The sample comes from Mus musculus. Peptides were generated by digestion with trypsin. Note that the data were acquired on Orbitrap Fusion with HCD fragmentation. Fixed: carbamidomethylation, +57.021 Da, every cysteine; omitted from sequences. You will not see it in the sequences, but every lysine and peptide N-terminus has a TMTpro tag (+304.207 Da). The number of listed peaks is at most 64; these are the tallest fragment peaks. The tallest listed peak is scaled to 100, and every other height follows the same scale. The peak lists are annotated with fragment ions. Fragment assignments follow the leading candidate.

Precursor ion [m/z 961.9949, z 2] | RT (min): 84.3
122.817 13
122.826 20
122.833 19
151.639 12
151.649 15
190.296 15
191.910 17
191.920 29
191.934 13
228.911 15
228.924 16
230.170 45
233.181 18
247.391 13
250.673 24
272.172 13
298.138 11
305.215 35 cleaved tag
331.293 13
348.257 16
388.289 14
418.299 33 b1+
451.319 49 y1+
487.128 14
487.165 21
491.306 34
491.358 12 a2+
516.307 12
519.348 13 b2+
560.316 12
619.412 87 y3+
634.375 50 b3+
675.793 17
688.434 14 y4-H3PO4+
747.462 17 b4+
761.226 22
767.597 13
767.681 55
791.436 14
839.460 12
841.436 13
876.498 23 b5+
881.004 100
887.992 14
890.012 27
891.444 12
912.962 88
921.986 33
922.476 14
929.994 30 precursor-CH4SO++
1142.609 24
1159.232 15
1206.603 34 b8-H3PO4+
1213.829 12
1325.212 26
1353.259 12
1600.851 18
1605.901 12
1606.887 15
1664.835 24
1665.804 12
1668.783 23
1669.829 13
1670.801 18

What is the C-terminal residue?
Lysine, written K.

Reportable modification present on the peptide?
Yep: oxidation on M6 and phosphorylation on S8.

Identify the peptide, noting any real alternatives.
LTDLEM[Oxidation]NS[Phospho]PAK (99%)

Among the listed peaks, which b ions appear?
b1, b2, b3, b4 and b5.

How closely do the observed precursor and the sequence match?
The computed m/z is 961.9931; the error is therefore +1.8 ppm.